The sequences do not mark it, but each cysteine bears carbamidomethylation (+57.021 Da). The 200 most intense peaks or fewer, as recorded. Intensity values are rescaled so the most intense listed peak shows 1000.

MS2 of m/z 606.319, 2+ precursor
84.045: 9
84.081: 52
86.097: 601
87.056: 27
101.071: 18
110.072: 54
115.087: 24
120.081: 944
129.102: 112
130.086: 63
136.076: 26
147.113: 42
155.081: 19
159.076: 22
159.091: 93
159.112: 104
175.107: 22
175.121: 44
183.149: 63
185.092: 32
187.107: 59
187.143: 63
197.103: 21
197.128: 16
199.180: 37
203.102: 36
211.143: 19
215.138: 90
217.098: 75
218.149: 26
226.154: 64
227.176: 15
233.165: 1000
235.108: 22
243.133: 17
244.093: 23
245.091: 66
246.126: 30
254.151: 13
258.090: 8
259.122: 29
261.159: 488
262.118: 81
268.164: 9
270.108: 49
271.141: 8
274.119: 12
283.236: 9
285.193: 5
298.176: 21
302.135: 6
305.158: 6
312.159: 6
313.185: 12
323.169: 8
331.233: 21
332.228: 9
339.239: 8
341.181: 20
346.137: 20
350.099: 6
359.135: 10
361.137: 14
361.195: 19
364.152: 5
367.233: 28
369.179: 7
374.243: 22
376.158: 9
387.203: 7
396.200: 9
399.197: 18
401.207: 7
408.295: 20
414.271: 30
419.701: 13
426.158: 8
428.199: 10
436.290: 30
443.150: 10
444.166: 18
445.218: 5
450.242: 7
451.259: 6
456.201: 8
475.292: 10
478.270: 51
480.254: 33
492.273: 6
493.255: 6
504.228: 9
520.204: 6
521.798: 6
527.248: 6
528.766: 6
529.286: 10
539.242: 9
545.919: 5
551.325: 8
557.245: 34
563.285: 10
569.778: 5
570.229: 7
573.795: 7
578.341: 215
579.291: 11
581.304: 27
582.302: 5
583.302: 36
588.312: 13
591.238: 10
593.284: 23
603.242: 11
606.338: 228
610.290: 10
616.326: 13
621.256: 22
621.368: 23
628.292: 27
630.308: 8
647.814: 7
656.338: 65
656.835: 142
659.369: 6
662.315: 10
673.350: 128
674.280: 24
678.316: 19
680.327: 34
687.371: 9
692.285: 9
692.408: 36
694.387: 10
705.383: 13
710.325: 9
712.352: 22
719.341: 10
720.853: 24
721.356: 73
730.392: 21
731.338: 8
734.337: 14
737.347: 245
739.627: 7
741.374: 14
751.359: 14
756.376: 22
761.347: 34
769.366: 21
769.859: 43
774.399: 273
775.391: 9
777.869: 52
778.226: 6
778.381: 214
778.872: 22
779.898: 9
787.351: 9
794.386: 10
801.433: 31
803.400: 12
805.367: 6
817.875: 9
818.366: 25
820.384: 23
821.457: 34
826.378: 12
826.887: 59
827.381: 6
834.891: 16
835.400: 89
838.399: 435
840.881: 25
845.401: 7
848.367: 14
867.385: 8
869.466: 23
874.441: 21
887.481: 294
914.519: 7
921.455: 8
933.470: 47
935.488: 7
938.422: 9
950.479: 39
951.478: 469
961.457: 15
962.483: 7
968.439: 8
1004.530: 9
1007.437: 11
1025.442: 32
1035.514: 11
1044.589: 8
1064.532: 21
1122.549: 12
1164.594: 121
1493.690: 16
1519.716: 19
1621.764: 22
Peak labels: y1 (147.113), y2 (218.149), y3 (331.233), y4 (478.270), y6 (680.327), y7 (737.347), y7²⁺ (369.179), y8 (838.399), y8²⁺ (419.701), y9 (951.478), b2 (261.159), b3 (374.243), b4 (475.292), y1-H2O (129.102), y1-NH3 (130.086), y4-CH4SO (414.271), y6-CH4SO (616.326), y6-H2O (662.315), y7-CH4SO (673.350), y7-H2O (719.341), y8-CH4SO (774.399), y8-H2O (820.384), y9-CH4SO (887.481), y9-H2O (933.470), a2 (233.165), int(TG) (159.076), int(IT-CO) (187.143), int(IT-H2O) (197.128), int(II-CO) (199.180), int(IT) (215.138), int(II) (227.176), int(SDM(+15.99)) (350.099), int(TGSD) (361.137), imm. K-NH3 (84.081), imm. L/I (86.097), imm. F (120.081)
What it could be: {"FIITGSDM(+15.99)LAK": 0.99}
Molecular formula: C54H90N12O17S
Matched intensity: 58%
Bond coverage: 8 of 10
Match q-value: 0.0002
Protein: Senescence domain-containing protein (SMACR_00747, A0A8S8ZV82)
Residues: 279-289
Measured neutral mass: 1210.623 Da

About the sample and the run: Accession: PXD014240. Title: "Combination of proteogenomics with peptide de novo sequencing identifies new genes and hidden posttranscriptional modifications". Biological source: Sordaria macrospora. Experimental condition: strain: R19027 (wild type); genotype: wild type; genome: PRJNA391581; material: mycelium; time: 7 days; medium: BMM liquid medium; method: trypsin digestion, pH 8. The proteins underwent trypsin digestion.